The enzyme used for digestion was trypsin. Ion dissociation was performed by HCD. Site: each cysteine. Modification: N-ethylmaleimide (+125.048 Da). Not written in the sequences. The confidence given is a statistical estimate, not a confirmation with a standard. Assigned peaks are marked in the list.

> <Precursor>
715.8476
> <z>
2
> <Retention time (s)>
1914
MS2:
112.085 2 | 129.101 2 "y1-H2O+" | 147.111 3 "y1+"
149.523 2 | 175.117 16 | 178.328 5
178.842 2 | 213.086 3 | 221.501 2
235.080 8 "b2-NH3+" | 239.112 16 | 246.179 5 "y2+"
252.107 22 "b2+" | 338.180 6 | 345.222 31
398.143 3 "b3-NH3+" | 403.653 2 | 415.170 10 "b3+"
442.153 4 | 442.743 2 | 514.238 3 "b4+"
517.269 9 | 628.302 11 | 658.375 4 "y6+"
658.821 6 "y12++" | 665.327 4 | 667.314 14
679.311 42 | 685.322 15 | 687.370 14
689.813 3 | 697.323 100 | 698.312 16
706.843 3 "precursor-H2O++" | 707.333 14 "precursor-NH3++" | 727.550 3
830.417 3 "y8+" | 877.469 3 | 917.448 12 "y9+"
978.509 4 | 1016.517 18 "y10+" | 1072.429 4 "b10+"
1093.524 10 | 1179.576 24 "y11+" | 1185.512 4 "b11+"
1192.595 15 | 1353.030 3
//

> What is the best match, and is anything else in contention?
1) NHYVSGDSPDIVK, probability 99%